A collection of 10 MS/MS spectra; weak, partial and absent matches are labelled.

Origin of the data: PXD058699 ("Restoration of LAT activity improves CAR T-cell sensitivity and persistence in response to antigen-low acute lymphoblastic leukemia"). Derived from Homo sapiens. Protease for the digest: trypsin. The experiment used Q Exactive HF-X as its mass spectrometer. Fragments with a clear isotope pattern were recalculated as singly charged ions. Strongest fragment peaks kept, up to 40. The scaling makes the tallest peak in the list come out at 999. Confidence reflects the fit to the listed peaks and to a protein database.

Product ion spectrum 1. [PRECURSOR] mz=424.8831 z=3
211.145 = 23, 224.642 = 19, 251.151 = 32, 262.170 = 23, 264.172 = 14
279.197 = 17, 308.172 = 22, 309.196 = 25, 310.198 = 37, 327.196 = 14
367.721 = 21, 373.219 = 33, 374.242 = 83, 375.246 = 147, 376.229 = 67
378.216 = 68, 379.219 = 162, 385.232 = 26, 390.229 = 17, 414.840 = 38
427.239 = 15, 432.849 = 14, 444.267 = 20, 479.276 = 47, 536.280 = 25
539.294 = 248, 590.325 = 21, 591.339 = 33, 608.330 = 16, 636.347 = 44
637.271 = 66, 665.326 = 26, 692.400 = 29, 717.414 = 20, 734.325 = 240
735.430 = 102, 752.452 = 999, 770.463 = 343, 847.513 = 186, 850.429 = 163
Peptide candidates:
1. LHGLDEEAEQK[+4.0251] (fairly high, 90%)
Chemical formula: C53H81[2H]4N15O21 | Protein: DNA replication licensing factor MCM4 (MCM4, P33991) | Order not shown by the fragments: L1-H2, L4-D5, A8-E9, Q10-K11
Peak labels:
mz,ion
479.276,y4
251.151,b2
665.326,b6
536.280,b5
262.170,y2-NH3
308.172,b3
390.229,y3-H2O
279.197,y2

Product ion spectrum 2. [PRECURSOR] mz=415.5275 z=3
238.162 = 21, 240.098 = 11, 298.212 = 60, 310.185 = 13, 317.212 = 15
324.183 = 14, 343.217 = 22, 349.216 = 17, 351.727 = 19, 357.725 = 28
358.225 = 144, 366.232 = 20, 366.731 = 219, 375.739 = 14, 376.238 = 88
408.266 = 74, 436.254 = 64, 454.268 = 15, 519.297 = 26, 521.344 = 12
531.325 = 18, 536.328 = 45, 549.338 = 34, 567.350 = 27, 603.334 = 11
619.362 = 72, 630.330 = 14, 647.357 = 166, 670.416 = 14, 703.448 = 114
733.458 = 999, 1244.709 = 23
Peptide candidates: not identified

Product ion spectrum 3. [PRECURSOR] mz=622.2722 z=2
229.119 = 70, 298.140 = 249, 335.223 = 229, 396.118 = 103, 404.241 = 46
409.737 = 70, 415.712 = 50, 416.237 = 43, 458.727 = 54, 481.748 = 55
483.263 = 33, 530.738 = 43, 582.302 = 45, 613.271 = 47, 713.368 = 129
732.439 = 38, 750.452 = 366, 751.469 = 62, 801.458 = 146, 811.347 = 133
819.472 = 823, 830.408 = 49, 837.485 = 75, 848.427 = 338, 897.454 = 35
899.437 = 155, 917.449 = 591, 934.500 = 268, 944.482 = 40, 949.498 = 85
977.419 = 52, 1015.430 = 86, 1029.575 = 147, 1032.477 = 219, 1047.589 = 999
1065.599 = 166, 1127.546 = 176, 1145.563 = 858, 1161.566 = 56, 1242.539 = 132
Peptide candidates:
1. LDS[+79.9663]PSR[+6.0201]S[+79.9663]PSK[+4.0251] (fairly high, 95%)
Chemical formula: C38[13C]6H74[2H]4N14O23P2 | Protein: Phospholipid transfer protein C2CD2L (C2CD2L, O14523) | Order not shown by the fragments: L1-D2, P4-S7, P8-K10
Peak labels:
mz,ion
917.449,y8-H3PO4
750.452,y7-H3PO4
848.427,y7
298.140,b3-H3PO4
335.223,y3
1032.477,y9-H3PO4
811.347,b7-H3PO4
396.118,b3
1015.430,y8
229.119,b2
415.712,y7-H2O++
613.271,p-H2O++
404.241,y4-H3PO4

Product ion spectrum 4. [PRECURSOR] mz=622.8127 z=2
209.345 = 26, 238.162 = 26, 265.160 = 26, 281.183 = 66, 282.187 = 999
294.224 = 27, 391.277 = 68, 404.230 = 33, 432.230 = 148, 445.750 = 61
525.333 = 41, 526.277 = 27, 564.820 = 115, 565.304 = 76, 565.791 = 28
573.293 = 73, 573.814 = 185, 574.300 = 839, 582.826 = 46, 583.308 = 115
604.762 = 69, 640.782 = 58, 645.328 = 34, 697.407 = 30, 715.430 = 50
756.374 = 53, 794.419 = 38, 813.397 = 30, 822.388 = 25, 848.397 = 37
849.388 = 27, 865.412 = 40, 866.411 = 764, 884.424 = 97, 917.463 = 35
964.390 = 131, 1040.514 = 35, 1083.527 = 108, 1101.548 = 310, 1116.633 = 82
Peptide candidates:
1. R[+6.0201]PGDPGST[+79.9663]PLR[+6.0201] (low, 40%)
2. R[+6.0201]PGDPGS[+79.9663]TPLR[+6.0201] (very low, 20%)
3. none of these (low, 40%)
Peak labels for the leading candidate:
mz,ion
573.814,p-H3PO4++
432.230,b4
391.277,y3
756.374,b8-H3PO4
715.430,y7-H3PO4
813.397,y7
294.224,y2

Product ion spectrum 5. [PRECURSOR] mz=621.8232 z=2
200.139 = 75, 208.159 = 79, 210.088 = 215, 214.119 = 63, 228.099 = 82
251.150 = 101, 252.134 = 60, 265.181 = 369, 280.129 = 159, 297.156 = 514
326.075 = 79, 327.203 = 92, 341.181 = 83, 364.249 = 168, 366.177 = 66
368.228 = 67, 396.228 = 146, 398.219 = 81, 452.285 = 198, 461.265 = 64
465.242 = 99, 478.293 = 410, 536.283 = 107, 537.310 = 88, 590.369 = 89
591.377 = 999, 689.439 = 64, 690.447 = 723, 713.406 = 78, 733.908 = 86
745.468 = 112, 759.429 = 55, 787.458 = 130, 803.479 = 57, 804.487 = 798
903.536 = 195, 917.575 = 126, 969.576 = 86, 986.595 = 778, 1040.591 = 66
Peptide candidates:
1. ASS[+79.9663]LNVLNVGGK[+4.0251] (medium, 65%)
2. AS[+79.9663]SLNVLNVGGK[+4.0251] (very low, 35%)
Peak labels for the leading candidate:
mz,ion
591.377,y6
804.487,y8
986.595,y10-H3PO4
690.447,y7
478.293,y5
265.181,y3
364.249,y4
787.458,y8-NH3
917.575,y9
327.203,LNV internal
341.181,b4-H3PO4
228.099,b3-H3PO4
208.159,y2
326.075,b3
461.265,y5-NH3
214.119,NV internal

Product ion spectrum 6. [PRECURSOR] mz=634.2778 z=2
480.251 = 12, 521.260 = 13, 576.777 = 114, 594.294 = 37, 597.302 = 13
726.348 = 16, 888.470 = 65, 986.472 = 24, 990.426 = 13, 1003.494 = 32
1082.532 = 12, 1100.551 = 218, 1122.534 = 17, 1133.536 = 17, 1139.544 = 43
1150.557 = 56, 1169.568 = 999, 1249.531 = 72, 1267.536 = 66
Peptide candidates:
1. S[+79.9663]PDR[+6.0201]EASGSGGR[+6.0201] (fairly high, 90%)
Chemical formula: C32[13C]12H75N18O23P | Protein: NF-kappa-B-activating protein (NKAP, Q8N5F7) | Order not shown by the fragments: A6-R12
Peak labels:
mz,ion
1100.551,y11
888.470,y9
1003.494,y10
986.472,y10-NH3
726.348,y8
597.302,y7
1082.532,y11-H2O

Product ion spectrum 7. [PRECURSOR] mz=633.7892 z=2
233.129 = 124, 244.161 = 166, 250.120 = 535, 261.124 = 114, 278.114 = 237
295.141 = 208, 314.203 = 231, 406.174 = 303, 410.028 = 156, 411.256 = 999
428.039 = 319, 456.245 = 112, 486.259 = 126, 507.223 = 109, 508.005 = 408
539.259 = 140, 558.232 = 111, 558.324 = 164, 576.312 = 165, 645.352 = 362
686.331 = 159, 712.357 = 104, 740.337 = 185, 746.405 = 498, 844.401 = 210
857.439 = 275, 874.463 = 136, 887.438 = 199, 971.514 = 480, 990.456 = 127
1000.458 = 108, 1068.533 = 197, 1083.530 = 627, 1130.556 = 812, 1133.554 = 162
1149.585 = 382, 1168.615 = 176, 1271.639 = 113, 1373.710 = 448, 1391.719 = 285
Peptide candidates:
1. QS[+79.9663]PQTSFPYK[+4.0251] (high, 99%)
Chemical formula: C54H76[2H]4N13O20P | Protein: MAP7 domain-containing protein 3 (MAP7D3, Q8IWC1) | Order not shown by the fragments: Q1-S2, Y9-K10
Peak labels:
mz,ion
411.256,y3
746.405,y6
971.514,y8
645.352,y5
857.439,y7-NH3
314.203,y2
295.141,b3-H3PO4
558.324,y4
874.463,y7
486.259,y8++

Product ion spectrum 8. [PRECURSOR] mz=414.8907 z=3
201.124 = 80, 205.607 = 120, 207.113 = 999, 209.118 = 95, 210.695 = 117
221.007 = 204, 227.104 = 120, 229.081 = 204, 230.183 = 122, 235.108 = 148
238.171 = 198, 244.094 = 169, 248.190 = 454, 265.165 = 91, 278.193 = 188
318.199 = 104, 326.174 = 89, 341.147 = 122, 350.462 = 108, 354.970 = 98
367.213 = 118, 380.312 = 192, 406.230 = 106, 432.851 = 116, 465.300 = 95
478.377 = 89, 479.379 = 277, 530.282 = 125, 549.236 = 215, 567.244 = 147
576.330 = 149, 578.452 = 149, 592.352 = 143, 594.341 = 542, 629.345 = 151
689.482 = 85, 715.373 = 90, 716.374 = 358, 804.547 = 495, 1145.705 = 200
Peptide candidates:
1. SS[+79.9663]PSPEVVK[+4.0251]PK[+4.0251] (low, 55%)
2. SSPS[+79.9663]PEVVK[+4.0251]PK[+4.0251] (very low, 30%)
3. S[+79.9663]SPSPEVVK[+4.0251]PK[+4.0251] (very low, 10%)
Protein: Probable JmjC domain-containing histone demethylation protein 2C (JMJD1C, Q15652)
Peak labels for the leading candidate:
mz,ion
804.547,y7
248.190,y2
479.379,y4
380.312,y3
578.452,y5
567.244,b6-H3PO4
230.183,y2-H2O
341.147,b4-H3PO4
326.174,PEV internal
689.482,y6-H2O

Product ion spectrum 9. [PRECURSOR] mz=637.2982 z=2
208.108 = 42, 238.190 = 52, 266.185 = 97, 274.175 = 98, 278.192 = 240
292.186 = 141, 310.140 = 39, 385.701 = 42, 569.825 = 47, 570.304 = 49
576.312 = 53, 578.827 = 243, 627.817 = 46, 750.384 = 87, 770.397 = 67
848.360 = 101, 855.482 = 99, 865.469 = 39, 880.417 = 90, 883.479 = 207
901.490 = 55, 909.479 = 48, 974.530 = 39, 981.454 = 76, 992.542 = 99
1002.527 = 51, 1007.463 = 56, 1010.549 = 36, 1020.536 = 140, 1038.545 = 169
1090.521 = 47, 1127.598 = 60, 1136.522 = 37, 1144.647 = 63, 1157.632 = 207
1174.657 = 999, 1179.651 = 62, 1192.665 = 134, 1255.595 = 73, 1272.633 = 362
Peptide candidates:
1. QPTVGGTSST[+79.9663]PR[+6.0201] (very low, 35%)
2. QPTVGGTS[+79.9663]STPR[+6.0201] (very low, 10%)
3. QPTVGGTSS[+79.9663]TPR[+6.0201] (very low, 10%)
4. QPTVGGT[+79.9663]SSTPR[+6.0201] (very low, 5%)
5. none of these (low, 40%)
Peak labels for the leading candidate:
mz,ion
278.192,y2
848.360,y8
750.384,y8-H3PO4
208.108,b2-H2O
310.140,b3-NH3

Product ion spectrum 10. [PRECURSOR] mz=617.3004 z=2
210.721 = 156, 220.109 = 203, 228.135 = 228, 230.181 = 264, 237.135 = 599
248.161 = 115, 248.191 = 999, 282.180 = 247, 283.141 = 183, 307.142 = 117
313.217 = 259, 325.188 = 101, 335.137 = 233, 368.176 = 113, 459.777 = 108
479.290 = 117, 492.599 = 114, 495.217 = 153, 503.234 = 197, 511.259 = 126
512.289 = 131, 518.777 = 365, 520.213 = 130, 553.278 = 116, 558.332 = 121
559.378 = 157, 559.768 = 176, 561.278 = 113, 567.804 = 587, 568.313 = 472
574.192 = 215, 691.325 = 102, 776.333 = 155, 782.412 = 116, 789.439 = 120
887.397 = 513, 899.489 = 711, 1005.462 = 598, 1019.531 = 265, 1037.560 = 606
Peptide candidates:
1. VHMT[+79.9663]WTK[+4.0251]DK[+4.0251] (low, 45%)
2. VHMTWT[+79.9663]K[+4.0251]DK[+4.0251] (very low, 10%)
3. none of these (low, 45%)
Peak labels for the leading candidate:
mz,ion
899.489,y7-H3PO4
237.135,b2
568.313,p-H3PO4++
518.777,y8-H3PO4++
368.176,b3